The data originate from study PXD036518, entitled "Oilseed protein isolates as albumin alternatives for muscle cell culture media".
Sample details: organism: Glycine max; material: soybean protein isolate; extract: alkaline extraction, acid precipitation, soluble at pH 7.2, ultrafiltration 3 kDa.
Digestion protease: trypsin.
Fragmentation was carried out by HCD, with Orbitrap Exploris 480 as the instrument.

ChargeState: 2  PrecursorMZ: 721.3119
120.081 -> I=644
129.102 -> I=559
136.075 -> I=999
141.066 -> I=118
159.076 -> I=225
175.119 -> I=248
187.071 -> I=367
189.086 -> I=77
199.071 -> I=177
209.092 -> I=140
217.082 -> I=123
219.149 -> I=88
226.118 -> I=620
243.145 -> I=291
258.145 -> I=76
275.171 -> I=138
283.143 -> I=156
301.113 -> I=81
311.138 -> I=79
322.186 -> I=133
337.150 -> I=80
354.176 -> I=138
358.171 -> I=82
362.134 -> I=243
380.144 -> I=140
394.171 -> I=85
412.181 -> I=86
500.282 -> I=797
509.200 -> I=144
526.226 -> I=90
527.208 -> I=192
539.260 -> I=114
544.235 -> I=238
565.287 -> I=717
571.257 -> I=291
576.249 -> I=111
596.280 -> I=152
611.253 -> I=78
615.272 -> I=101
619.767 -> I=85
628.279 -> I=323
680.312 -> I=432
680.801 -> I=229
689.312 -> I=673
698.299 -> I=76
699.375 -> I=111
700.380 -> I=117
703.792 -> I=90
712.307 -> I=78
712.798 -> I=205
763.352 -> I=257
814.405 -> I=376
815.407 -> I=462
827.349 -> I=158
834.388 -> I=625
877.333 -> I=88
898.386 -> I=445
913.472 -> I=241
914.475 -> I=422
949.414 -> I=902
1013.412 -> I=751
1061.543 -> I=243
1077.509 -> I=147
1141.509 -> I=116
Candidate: GENKDAM(+15.99)DGWFR 99%
Modified residues: oxidation on M7; Intensity explained: 54%; Cleavages seen: 9 of 11; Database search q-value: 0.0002; Observed mass: 1440.609 Da; Specificity: one end was not made by the enzyme; Stretches of unproven order: G1-E2, G9-W10
Annotated peaks: 120.081 = imm F, 159.076 = a2, 175.119 = y1, 187.071 = b2, 301.113 = b3, 322.186 = y2, 358.171 = NKD internal, 412.181 = b4-17, 526.226 = b5-18, 527.208 = b5-17, 539.260 = y9-64^2, 544.235 = b5, 565.287 = y4, 571.257 = y9^2, 596.280 = y10-64^2, 615.272 = b6, 619.767 = y10-17^2, 628.279 = y10^2, 680.312 = y5, 689.312 = precursor-64^2, 712.307 = precursor-18^2, 712.798 = precursor-17^2, 763.352 = y6-64, 827.349 = y6, 834.388 = y7-64, 877.333 = b8, 898.386 = y7, 949.414 = y8-64, 1013.412 = y8, 1077.509 = y9-64, 1141.509 = y9